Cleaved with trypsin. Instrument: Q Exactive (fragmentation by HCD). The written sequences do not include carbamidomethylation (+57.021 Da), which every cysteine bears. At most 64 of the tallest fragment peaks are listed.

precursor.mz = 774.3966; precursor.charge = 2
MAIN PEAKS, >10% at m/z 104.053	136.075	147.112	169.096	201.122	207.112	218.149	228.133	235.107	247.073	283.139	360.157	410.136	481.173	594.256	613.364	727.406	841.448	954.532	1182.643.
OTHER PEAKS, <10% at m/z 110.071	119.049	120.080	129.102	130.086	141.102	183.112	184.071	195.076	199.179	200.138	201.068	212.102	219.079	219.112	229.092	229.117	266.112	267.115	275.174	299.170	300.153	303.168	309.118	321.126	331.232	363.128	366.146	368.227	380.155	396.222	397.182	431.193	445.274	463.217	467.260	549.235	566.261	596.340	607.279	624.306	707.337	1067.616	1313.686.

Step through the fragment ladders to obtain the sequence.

Neutral mass 1546.779 Da (precursor m/z 774.3966, 2+).

Beginning at water plus a proton (19.018), read the y ions from the C-terminus:
y1 147.112: +128.094 = K
y2 218.149: +71.037 = A
y3 331.232: +113.083 = L/I
y4 445.274: +114.042 = N
y6 613.364: +168.090 = a gap (could be A + P, in either order)
y7 727.406: +114.042 = N
y8 841.448: +114.042 = N
y9 954.532: +113.084 = L/I
y10 1067.616: +113.084 = L/I
y11 1182.643: +115.027 = D
y12 1313.686: +131.043 = M
How far from the last y ion to MH+? 234.10 = a gap (could be A + Y, or F + S, or H + P, in either order)

The b ions, taken from the N-terminus, build up from a proton (1.007):
b2 235.107: +234.100 = a gap (could be A + Y, or F + S, or H + P, in either order)
b3 366.146: +131.039 = M
b4 481.173: +115.027 = D
b5 594.256: +113.083 = L/I
b6 707.337: +113.081 = L/I

From these steps alone: [234.100]MDLLNN[168.090]NLAK. Leu and Ile weigh the same, so both are written L.

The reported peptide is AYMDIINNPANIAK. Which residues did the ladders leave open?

AY weighs 234.100, for the gap of 234.100.
PA weighs 168.090, for the gap of 168.090.
Its calculated mass is 1546.781 Da, and the precursor gives 1546.779.

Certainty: high
Peak annotations: 147.112 is y1; 218.149 is y2; 331.232 is y3; 445.274 is y4; 613.364 is y6; 727.406 is y7; 841.448 is y8; 954.532 is y9; 1067.616 is y10; 1182.643 is y11; 1313.686 is y12; 235.107 is b2; 366.146 is b3; 481.173 is b4; 594.256 is b5; 707.337 is b6; 129.102 is y1-H2O; 130.086 is y1-NH3; 200.138 is y2-H2O; 201.122 is y2-NH3; 596.340 is y6-NH3; 207.112 is a2; 566.261 is a5; 141.102 is internal-PA-CO; 169.096 is internal-PA; 212.102 is internal-NP; 219.079 is internal-MD-CO; 228.133 is internal-IN; 229.092 is internal-NN; 229.117 is internal-DI; 247.073 is internal-MD; 283.139 is internal-NPA; 299.170 is internal-ANI; 360.157 is internal-MDI; 396.222 is internal-PANI; 397.182 is internal-NNPA; 410.136 is internal-YMD; 467.260 is internal-PANIA; 104.053 is imm. M; 136.075 is imm. Y